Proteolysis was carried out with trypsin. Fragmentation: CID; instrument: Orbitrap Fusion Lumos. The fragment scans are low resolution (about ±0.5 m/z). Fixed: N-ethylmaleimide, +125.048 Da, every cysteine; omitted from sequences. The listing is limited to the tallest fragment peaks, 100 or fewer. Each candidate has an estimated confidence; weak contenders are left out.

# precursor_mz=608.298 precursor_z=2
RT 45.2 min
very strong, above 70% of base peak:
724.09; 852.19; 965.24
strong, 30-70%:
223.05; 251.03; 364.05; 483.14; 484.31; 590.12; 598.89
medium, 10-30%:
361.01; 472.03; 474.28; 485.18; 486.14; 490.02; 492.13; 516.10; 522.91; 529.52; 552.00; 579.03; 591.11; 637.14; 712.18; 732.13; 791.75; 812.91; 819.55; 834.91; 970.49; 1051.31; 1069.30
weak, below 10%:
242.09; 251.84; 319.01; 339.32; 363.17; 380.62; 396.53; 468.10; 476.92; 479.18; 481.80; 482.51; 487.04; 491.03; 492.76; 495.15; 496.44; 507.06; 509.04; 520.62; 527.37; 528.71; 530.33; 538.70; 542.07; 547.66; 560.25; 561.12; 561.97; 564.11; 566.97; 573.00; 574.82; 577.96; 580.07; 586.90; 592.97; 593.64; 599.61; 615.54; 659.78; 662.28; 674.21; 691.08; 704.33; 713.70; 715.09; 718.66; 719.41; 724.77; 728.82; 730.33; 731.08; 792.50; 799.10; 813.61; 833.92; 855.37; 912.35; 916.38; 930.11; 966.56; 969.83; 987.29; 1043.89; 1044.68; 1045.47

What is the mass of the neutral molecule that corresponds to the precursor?
That works out to 1214.581 Da: (m/z − 1.00728) × 2.

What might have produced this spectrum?
SYIQSFEDVK
Confidence: 0.99

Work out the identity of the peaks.
y3 361.01, y4 490.02, y5 637.14, y6 724.09, y7 852.19, y8 965.24, y8 2+ 483.14, b2 251.03, b3 364.05, b4 492.13, b5 579.03, b7 855.37, b9 1069.30, y4-H2O 472.03, b5-H2O 561.12, b5-NH3 561.97, b9-H2O 1051.31, a2 223.05, precursor-H2O 2+ 598.89, y4 isotope 491.03, b5 isotope 580.07